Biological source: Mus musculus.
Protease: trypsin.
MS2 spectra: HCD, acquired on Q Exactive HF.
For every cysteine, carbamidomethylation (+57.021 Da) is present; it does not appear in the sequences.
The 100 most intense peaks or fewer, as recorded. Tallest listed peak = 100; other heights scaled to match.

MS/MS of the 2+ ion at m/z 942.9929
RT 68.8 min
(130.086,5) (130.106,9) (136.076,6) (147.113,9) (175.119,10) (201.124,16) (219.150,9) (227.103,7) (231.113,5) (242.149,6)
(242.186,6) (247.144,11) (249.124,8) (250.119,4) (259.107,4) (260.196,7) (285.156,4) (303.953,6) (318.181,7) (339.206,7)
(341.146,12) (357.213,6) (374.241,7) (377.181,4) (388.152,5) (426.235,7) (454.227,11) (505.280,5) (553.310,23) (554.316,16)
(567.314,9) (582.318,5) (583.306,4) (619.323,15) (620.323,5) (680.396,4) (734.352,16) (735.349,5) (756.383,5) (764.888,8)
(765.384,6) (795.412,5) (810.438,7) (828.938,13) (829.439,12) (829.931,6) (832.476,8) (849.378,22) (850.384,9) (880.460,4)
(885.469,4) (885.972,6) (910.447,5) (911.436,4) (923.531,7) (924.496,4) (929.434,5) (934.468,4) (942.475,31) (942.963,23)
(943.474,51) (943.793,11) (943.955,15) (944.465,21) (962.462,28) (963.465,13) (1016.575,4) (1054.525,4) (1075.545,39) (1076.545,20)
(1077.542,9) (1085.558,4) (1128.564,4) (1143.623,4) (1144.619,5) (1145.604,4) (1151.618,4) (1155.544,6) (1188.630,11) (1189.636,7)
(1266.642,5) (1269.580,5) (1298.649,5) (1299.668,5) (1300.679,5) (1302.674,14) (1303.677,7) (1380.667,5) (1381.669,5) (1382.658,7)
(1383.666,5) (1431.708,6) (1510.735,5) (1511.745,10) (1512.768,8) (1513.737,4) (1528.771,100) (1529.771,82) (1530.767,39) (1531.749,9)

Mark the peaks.
| m/z | ion |
|---|---|
| 1528.771 | y13 |
| 1529.771 | y13 isotope |
| 1075.545 | y9 |
| 1530.767 | y13 2nd isotope |
| 962.462 | y8 |
| 849.378 | y7 |
| 1076.545 | y9 isotope |
| 734.352 | y6 |
| 201.124 | a2 |
| 619.323 | y5 |
| 1302.674 | y11 |
| 963.465 | y8 isotope |
| 828.938 | y14^2 |
| 829.439 | y14^2 isotope |
| 341.146 | PEN internal |
| 454.227 | PENI internal |
| 1188.630 | y10 |
| 1511.745 | b13 |
| 567.314 | b10-H2O^2 |
| 147.113 | y1 |
| 850.384 | y7 isotope |
| 1077.542 | y9 2nd isotope |
| 764.888 | y13^2 |
| 810.438 | b7 |
| 374.241 | y3 |
| 339.206 | b3-H2O |
| 227.103 | PE internal |
| 260.196 | y2 |
| 1189.636 | y10 isotope |
| 1303.677 | y11 isotope |
| 885.972 | y15^2 isotope |
| 357.213 | b3 |
| 765.384 | y13^2 isotope |
| 1431.708 | y12 |
| 242.186 | y2-H2O |
| 735.349 | y6 isotope |
| 756.383 | b13^2 |
| 505.280 | y4 |
| 130.086 | y1-NH3 |
| 620.323 | y5 isotope |
| 583.306 | b5 |
| 885.469 | y15^2 |
| 680.396 | PENILL internal |

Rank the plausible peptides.
DLKPENILLDDNMNIK [very strong]

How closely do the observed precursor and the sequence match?
Theoretical m/z = 942.9904, thus error = +2.6 ppm.